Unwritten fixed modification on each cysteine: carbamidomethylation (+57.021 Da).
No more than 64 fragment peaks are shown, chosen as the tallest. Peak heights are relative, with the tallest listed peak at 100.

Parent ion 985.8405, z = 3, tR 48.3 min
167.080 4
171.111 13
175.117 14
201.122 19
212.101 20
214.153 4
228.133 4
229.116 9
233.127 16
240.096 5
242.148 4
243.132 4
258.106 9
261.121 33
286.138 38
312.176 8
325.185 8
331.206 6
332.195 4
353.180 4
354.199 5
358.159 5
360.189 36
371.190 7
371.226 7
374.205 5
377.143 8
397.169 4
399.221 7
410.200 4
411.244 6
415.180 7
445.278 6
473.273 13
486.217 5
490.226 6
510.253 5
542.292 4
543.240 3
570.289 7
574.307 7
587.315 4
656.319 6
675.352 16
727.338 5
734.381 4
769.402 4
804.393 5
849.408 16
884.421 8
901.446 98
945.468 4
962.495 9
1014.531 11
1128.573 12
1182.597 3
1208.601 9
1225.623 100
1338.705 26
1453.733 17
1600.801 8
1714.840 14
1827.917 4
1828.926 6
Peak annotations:
171.111: b2
175.117: y1
201.122: internal ID-CO
212.101: internal PN
214.153: internal QL-CO
228.133: internal IN
229.116: internal ID
233.127: internal PY-CO
240.096: internal EQ-H2O
242.148: internal QL
243.132: internal IE
258.106: internal EQ
261.121: internal PY
286.138: b3
312.176: y2
325.185: internal LPN
353.180: internal IEQ-H2O
358.159: internal DIE
360.189: internal PYV
371.190: internal IEQ
371.226: a4
374.205: internal LPY
377.143: internal NFD
399.221: b4
411.244: y3
473.273: internal LPYV
486.217: internal DIEQ
490.226: internal INFD
510.253: b5-H2O
574.307: y4
587.315: internal PYVIN
656.319: b6
675.352: y5
727.338: internal PETYVH
734.381: internal PYVINF
769.402: b7
804.393: y6
849.408: y14-NH3 2+
884.421: y7-NH3
901.446: y7
1014.531: y8
1208.601: y10-NH3
1225.623: y10
1338.705: y11
1453.733: y12
1600.801: y13
1714.840: y14
Interpretation: GIDIEQLPYVINFDLPNIPETYVHR 0.99
Molecular formula: C137H207N33O40; Theoretical neutral mass: 2954.5178 Da; Bond coverage: 18 of 24; Protein match: DEAD-box ATP-dependent RNA helicase RhpA (Fjoh_4573, A5FB52); Taxon: Flavobacterium johnsoniae; Observed mass: 2954.500 Da; Residues whose order the peaks leave open: G1-I2, E5-Q6, P8-I11, P16-N17

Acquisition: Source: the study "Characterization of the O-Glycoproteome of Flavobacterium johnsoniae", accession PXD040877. In terms of species, the sample is from Flavobacterium johnsoniae UW101. Sample conditions: strain: UW101; material: soluble fraction; extract: SDS-PAGE gel bands, trypsin digest. enzyme=trypsin. MS instrument: Orbitrap Fusion Lumos.